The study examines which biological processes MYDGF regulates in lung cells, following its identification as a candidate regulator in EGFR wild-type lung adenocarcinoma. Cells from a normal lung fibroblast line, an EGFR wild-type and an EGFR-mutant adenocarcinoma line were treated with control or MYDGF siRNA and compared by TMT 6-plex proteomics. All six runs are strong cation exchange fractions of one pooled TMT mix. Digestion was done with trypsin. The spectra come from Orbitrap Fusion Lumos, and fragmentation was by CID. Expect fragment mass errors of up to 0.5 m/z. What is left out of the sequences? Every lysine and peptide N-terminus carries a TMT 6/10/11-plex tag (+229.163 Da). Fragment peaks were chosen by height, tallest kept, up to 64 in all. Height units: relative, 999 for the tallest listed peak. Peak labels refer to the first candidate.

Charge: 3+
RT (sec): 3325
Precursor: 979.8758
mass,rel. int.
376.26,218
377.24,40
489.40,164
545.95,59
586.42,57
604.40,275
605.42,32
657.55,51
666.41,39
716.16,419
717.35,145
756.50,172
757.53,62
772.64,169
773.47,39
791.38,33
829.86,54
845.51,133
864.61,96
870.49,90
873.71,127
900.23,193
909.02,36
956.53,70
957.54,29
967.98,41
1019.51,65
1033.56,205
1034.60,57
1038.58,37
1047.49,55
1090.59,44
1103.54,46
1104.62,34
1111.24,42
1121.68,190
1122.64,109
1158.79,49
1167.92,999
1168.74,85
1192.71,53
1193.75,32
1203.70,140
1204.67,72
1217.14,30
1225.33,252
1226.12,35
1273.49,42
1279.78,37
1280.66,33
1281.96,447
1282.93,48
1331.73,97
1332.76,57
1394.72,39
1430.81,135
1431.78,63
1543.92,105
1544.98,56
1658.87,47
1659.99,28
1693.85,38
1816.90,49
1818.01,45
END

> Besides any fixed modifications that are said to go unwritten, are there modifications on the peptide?
No.

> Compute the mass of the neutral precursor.
Mass (neutral) 2936.606 Da, computed as (m/z − 1.00728) × 3.

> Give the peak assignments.
y1+ 376.26
y2+ 489.40
y3+ 604.40
y5+ 845.51
y7+ 1121.68
y8+ 1192.71
y9+ 1279.78
y10+ 1394.72
b5+ 756.50
b6+ 870.49
b7+ 1033.56
b8+ 1090.59
b9+ 1203.70
b10+ 1331.73
b11+ 1430.81
b11++ 716.16
b12+ 1543.92
b12++ 772.64
b13+ 1658.87
b14++ 873.71
b15+ 1816.90
b15++ 909.02
b18++ 1111.24
b19++ 1167.92
b20++ 1225.33
b21++ 1281.96
y6-H2O+ 956.53
b14-H2O++ 864.61
b15-H2O++ 900.23
b19-H2O++ 1158.79
y1+ M+1 377.24
y3+ M+1 605.42
b5+ M+1 757.53
y7+ M+1 1122.64
y8+ M+1 1193.75
b9+ M+1 1204.67
y9+ M+1 1280.66
b10+ M+1 1332.76
b11+ M+1 1431.78
b12+ M+1 1544.98
b13+ M+1 1659.99
b15+ M+1 1818.01

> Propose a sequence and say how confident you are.
VQEAVNYGLQVLDSAFEQLDIK
Estimated probability: 99%
Other contenders: none close

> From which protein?
WASH complex subunit 2A (WASHC2A, Q641Q2), residues 133 to 154 (other genes whose proteins hold it: 1).

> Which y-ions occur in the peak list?
y1, y2, y3, y5, y7, y8, y9 and y10.